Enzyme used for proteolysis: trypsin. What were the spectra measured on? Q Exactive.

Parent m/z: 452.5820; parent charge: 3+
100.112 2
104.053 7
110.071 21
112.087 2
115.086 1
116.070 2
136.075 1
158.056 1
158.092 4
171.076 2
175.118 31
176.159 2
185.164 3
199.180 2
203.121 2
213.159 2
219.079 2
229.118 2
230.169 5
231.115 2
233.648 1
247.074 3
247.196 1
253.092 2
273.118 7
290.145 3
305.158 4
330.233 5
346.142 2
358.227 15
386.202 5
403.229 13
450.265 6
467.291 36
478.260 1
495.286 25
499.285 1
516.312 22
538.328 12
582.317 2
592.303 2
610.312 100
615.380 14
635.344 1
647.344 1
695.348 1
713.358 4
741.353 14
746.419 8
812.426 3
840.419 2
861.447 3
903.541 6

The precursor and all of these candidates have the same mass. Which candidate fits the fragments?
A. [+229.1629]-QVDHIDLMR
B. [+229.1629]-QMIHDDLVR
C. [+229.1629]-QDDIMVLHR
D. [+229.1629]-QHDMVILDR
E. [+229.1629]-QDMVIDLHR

Final answer: D, [+229.1629]-QHDMVILDR. The b and y ions that match come to 3 for A, 2 for B, 2 for C, 12 for D and 2 for E.

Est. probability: 0.99
Explained peaks: immonium M = 104.053 | immonium H = 110.071 | immonium R-NH3 = 112.087 | y1-NH3 = 158.092 | y1 = 175.118 | int. VI-CO = 185.164 | int. MV-CO = 203.121 | int. VI = 213.159 | int. DM-CO = 219.079 | int. LD = 229.118 | tag ion = 230.169 | int. MV = 231.115 | int. DM = 247.074 | int. HD = 253.092 | y2-NH3 = 273.118 | y2 = 290.145 | a1 = 330.233 | int. DMV = 346.142 | b1 = 358.227 | y3-NH3 = 386.202 | y3 = 403.229 | a2 = 467.291 | b2-NH3 = 478.260 | b2 = 495.286 | y4-NH3 = 499.285 | y4 = 516.312 | a3 = 582.317 | b3-H2O = 592.303 | b3 = 610.312 | y5 = 615.380 | a4 = 713.358 | b4 = 741.353 | y6 = 746.419 | a5 = 812.426 | b5 = 840.419 | y7 = 861.447